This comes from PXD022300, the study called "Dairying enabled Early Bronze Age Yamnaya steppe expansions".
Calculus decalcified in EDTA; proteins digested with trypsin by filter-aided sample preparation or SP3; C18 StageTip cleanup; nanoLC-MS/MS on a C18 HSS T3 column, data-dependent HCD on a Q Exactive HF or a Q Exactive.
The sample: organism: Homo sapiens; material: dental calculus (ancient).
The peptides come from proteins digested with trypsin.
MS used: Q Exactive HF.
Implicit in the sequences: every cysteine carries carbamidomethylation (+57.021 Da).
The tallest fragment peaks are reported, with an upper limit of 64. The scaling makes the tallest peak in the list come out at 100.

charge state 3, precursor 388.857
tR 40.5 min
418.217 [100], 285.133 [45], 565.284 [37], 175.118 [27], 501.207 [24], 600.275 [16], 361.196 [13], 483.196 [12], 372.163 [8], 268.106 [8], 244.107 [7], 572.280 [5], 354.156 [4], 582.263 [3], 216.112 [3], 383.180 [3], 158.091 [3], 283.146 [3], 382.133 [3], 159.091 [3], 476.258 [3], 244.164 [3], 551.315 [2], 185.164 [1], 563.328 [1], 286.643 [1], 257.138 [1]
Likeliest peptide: FHSEVFGWR
Estimated probability: 0.99
Modifications: none
Formula: C56H73N15O13
Bonds covered: 7 of 8
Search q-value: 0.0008
Observed mass: 1163.549 Da
Explained peaks: 158.09 y1-NH3, 159.09 imm(W), 175.12 y1, 216.11 internal GW-CO, 244.11 internal GW, 257.14 a2, 283.15 y4++, 285.13 b2, 354.16 b3-H2O, 361.20 y2, 372.16 b3, 383.18 precursor-NH3+++, 418.22 y3, 483.20 b4-H2O, 501.21 b4, 565.28 y4, 572.28 a5, 582.26 b5-H2O, 600.28 b5